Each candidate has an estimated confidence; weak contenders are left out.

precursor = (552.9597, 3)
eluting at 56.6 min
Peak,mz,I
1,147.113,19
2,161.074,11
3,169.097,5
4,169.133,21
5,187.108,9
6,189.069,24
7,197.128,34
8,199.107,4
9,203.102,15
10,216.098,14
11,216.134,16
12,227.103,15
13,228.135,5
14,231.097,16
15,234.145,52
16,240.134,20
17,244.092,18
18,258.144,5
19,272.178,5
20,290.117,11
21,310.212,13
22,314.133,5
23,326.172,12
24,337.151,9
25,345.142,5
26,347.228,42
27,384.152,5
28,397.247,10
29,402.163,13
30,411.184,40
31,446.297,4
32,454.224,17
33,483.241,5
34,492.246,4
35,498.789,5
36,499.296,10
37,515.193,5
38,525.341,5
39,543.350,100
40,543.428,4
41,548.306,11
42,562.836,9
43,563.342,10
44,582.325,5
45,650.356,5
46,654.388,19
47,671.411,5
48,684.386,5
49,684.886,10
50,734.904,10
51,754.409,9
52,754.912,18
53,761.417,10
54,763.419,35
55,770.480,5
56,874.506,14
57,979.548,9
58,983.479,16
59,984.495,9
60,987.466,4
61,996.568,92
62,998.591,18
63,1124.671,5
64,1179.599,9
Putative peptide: MGTNEKPEVQPVISK
Confidence: secure, 99%
Theoretical neutral mass: 1655.8553 Da
Precursor mass error: +1.2 ppm
Bonds covered: 12 of 14
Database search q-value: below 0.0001
Protein: ATPase (B9G79_05365, A0A1Z3ND71)
Protein positions: 193-207
Organism: Bdellovibrio bacteriovorus
Order taken from the database: N4-E5, P7-E8
Annotation: 147.11 -> y1, 161.07 -> a2, 169.13 -> internal-PV-CO, 189.07 -> b2, 197.13 -> internal-PV, 199.11 -> internal-PE-CO, 216.10 -> internal-TN, 216.13 -> y2-H2O, 227.10 -> internal-PE, 228.14 -> internal-VQ, 234.15 -> y2, 240.13 -> internal-EK-H2O, 244.09 -> internal-NE, 258.14 -> internal-EK, 272.18 -> y5 2+, 290.12 -> b3, 310.21 -> internal-PVI, 326.17 -> internal-PEV, 345.14 -> internal-TNE, 347.23 -> y3, 397.25 -> internal-PVIS, 402.16 -> internal-GTNE, 446.30 -> y4, 498.79 -> y9 2+, 515.19 -> b5-H2O, 525.34 -> y5-H2O, 543.35 -> y5, 562.84 -> y10 2+, 563.34 -> y10 2+ isotope, 654.39 -> y6-NH3, 671.41 -> y6, 684.39 -> y12 2+, 734.90 -> y13 2+, 754.41 -> y14-H2O 2+, 763.42 -> y14 2+, 770.48 -> y7, 979.55 -> y9-NH3, 996.57 -> y9, 1124.67 -> y10

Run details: The proteins had been digested by trypsin. Peptide fragmentation: HCD.